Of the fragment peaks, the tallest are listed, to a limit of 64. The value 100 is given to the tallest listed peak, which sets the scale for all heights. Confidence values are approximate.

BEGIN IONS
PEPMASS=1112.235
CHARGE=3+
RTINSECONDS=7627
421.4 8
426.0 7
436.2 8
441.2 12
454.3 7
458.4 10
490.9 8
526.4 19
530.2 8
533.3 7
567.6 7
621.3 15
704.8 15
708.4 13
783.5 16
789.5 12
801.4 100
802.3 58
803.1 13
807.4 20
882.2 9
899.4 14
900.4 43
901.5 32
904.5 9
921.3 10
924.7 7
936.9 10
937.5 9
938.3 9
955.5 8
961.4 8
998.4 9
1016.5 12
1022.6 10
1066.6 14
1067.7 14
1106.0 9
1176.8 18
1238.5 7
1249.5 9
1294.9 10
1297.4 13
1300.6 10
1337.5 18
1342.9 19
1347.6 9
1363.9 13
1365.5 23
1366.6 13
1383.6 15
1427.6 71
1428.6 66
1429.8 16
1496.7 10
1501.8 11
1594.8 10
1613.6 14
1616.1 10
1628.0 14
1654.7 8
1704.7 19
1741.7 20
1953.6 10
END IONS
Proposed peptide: APLANNGSVLEQSTPNKWPEWDVPGGQLTTK
Estimated confidence: 0.90
Modified residues: none; Molecular formula: C148H228N40O48; Monoisotopic mass: 3333.6630 Da; Order not fixed by the main ion series: A1-L10, Q12-N16, P19-D22, P24-T30
Annotated peaks: [(801.4, "y8"), (900.4, "y9 +V"), (1427.6, "y13"), (1613.6, "y14 +W"), (1741.7, "y15 +K"), (937.5, "b10"), (1066.6, "b11 +E"), (1594.8, "b30(2+)"), (998.4, "y10-NH3"), (621.3, "b7-NH3"), (1365.5, "b14-NH3"), (708.4, "b8-NH3 or y19-H2O(3+)"), (807.4, "b9-NH3 or y14(2+)"), (802.3, "y8 M+1"), (901.5, "y9 M+1"), (1366.6, "b14-NH3 M+1"), (1428.6, "y13 M+1")]

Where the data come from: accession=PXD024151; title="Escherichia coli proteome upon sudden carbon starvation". Sample source (organism): Escherichia coli. The study compares the proteome of Escherichia coli in exponential growth in LB with cells that were suddenly shifted to carbon-free M9 salts for 4 hours. Each condition has two biological replicates, analysed label-free. Recorded for this sample: material: cells. The protein sample was treated with trypsin for digestion. Setup: LTQ Orbitrap Elite, CID. Fragment tolerance: 0.5 m/z.